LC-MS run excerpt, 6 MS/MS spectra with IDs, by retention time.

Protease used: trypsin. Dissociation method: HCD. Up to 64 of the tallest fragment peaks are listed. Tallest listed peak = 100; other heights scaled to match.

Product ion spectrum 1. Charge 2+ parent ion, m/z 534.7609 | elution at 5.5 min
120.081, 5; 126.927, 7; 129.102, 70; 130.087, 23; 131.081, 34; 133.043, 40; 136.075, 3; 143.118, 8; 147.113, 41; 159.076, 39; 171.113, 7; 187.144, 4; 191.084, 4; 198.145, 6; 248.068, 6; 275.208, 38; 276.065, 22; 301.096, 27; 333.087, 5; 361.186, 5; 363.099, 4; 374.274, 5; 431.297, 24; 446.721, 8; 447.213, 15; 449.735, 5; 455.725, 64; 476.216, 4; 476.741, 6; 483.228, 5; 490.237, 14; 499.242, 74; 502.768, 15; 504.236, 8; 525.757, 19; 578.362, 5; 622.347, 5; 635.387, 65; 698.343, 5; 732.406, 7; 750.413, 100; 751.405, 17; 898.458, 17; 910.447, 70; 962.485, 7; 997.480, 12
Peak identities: 147.11: y1 +K; 275.21: y2 +K; 374.27: y3 +V; 431.30: y4 +G; 578.36: y5 +F; 635.39: y6 +G; 750.41: y7 +D; 910.45: y8 +C[Carbamidomethyl]; 455.73: y8²⁺; 997.48: y9 +S; 499.24: y9²⁺; 159.08: b2 +AS; 129.10: y1-H2O; 130.09: y1-NH3; 732.41: y7-H2O; 446.72: y8-H2O²⁺; 447.21: y8-NH3²⁺; 490.24: y9-H2O²⁺; 301.10: b3-H2O; 131.08: a2; 525.76: precursor-H2O²⁺; 248.07: int. SC[Carbamidomethyl]; 276.07: int. C[Carbamidomethyl]D; 333.09: int. C[Carbamidomethyl]DG; 361.19: int. GFGV; 363.10: int. SC[Carbamidomethyl]D; 120.08: immonium F; 133.04: immonium C(cam)
Proposed peptide: ASC[Carbamidomethyl]DGFGVKK
Probability: 99%
PTMs: carbamidomethylation on C3 | Measured neutral mass: 1067.507 Da

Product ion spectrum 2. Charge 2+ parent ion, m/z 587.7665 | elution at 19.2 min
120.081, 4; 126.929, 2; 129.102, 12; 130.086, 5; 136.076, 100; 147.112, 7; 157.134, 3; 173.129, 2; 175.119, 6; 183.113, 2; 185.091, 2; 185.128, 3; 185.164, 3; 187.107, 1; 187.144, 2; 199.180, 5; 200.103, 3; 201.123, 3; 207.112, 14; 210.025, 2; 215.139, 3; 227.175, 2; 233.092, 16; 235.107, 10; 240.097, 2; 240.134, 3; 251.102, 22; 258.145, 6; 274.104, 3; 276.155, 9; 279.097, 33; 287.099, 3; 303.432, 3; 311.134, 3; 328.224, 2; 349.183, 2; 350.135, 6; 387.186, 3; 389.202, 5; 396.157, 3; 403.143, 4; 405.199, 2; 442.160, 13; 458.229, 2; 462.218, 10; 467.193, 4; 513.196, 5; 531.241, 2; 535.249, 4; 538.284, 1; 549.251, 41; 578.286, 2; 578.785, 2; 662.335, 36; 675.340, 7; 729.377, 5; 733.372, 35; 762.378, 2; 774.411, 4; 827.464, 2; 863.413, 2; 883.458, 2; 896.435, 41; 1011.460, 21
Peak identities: 147.11: y1 +K; 276.16: y2 +E; 405.20: y3 +E; 462.22: y4 +G; 549.25: y5 +S; 662.34: y6 +I; 733.37: y7 +A; 896.44: y8 +Y; 1011.46: y9 +D; 279.10: b2 +YD; 442.16: b3 +Y; 513.20: b4 +A; 129.10: y1-H2O; 130.09: y1-NH3; 258.15: y2-H2O; 387.19: y3-H2O; 531.24: y5-H2O; 251.10: a2; 157.13: int. AI-CO; 173.13: int. IS-CO; 183.11: int. IS-H2O; 185.13: int. AI; 201.12: int. IS; 207.11: int. YA-CO; 235.11: int. YA; 274.10: int. SGE; 350.14: int. DYA; 403.14: int. SGEE; 136.08: immonium Y
Proposed peptide: YDYAISGEEK
Probability: 99%
PTMs: none | Measured neutral mass: 1173.518 Da

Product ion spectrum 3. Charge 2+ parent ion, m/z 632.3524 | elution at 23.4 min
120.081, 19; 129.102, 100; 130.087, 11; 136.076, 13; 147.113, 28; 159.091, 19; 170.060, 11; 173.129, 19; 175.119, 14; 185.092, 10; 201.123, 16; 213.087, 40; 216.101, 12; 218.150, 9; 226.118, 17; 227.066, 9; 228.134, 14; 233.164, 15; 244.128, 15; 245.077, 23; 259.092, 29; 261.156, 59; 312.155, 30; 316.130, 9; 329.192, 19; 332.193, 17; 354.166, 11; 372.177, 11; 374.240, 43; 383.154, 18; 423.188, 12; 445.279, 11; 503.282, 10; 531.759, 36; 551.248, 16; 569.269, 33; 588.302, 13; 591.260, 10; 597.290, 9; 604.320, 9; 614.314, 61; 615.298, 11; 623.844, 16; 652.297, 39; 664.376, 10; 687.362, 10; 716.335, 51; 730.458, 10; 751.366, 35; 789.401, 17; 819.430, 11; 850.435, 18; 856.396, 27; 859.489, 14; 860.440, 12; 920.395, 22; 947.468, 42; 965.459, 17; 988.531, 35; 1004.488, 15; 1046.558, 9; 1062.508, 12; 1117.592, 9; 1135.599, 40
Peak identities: 147.11: y1 +K; 332.19: y3 +GQ; 445.28: y4 +L; 859.49: y8; 988.53: y9 +E; 1135.60: y10 +F; 819.43: b7; 1117.59: b10 +LGQ; 129.10: y1-H2O; 130.09: y1-NH3; 623.84: precursor-NH3²⁺; 120.08: immonium F
Proposed peptide: KFEETALLGQK
Probability: 99%
PTMs: none | Measured neutral mass: 1262.690 Da

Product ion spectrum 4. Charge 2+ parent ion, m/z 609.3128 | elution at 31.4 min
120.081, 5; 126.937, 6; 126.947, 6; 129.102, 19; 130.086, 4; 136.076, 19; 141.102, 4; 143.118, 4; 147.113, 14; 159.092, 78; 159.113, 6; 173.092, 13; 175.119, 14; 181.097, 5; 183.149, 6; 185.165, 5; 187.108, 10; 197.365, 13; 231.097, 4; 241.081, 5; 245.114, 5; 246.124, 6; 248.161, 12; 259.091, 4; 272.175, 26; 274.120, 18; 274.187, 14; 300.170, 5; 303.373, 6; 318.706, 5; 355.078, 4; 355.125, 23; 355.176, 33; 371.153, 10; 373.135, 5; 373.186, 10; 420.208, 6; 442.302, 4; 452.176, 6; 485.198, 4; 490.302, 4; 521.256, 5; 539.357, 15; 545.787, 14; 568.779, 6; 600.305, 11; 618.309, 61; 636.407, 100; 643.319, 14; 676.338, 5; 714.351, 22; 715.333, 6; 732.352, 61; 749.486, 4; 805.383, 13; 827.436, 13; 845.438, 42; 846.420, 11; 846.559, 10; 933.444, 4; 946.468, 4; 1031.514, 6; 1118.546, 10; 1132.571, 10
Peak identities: 147.11: y1 +K; 248.16: y2 +T; 420.21: y4 +GD; 521.26: y5 +T; 618.31: y6 +P; 732.35: y7 +N; 845.44: y8 +I; 1031.51: y9 +W; 1118.55: y10 +S; 187.11: b2 +VS; 373.19: b3 +W; 129.10: y1-H2O; 130.09: y1-NH3; 355.18: b3-H2O; 159.11: a2; 246.12: int. SW-CO; 272.18: int. WI-CO; 274.12: int. SW; 300.17: int. WI; 371.15: int. PTGD; 159.09: immonium W
Proposed peptide: VSWINPTGDTK
Probability: 99%
PTMs: none | Measured neutral mass: 1216.611 Da

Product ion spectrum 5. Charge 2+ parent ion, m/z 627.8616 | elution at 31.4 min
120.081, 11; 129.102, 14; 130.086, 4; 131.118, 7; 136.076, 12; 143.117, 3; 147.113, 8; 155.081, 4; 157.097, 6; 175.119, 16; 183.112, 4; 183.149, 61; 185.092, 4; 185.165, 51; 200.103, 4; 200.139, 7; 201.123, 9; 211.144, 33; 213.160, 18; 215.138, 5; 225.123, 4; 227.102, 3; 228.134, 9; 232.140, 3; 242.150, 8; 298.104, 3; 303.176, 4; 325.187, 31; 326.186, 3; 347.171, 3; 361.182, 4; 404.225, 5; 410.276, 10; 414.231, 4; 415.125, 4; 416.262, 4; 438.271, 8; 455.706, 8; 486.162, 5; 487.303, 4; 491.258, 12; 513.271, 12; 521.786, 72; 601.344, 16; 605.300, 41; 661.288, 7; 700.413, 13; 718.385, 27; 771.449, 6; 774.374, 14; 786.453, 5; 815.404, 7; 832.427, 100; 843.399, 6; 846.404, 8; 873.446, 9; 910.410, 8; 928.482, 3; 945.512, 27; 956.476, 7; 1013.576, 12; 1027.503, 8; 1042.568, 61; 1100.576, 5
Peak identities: 175.12: y1 +R; 303.18: y2 +Q; 404.23: y3 +T; 491.26: y4 +S; 605.30: y5 +N; 718.39: y6 +I; 832.43: y7 +N; 945.51: y8 +L; 1042.57: y9 +P; 521.79: y9²⁺; 213.16: b2 +LV; 815.40: y7-NH3; 928.48: y8-NH3; 513.27: y9-NH3²⁺; 185.17: a2; 183.15: int. PL-CO; 200.14: int. LN-CO; 211.14: int. PL; 228.13: int. LN; 325.19: int. PLN; 438.27: int. PLNI
Proposed peptide: LVPLNINSTQR
Probability: 99%
PTMs: none | Measured neutral mass: 1253.709 Da
Probably mixed in: GVGGLVINADGER, 2+, precursor 628.83. Ions: 157.10: b2; 361.18: y3; 661.29: y6; 774.37: y7; 873.45: y8; 1100.58: y11

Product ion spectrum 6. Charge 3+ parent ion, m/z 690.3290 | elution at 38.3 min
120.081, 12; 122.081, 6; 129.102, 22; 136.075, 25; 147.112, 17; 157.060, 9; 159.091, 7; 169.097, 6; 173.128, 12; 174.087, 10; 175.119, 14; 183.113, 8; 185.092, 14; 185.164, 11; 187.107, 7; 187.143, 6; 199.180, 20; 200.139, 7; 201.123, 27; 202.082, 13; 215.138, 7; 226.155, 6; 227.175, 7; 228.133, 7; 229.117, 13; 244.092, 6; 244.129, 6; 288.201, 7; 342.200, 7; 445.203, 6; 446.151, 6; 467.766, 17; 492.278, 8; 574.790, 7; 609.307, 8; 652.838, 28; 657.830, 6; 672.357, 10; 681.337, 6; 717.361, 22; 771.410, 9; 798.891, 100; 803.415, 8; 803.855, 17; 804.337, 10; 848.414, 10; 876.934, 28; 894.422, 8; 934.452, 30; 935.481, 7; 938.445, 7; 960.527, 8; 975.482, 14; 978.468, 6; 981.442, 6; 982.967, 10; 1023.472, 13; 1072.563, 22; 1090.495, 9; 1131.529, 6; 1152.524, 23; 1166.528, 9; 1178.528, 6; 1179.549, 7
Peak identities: 175.12: y1 +R; 574.79: y11²⁺; 652.84: y13²⁺ +GV; 717.36: y14²⁺ +E; 798.89: y15²⁺ +Y; 848.41: y16²⁺ +V; 876.93: y17²⁺ +G; 934.45: y18²⁺ +D; 202.08: b2 +NS; 174.09: a2; 228.13: int. GVA; 136.08: immonium Y
Proposed peptide: NSDGVYEGVAIGGDRYPGSR
Probability: 90%
PTMs: none | Measured neutral mass: 2067.965 Da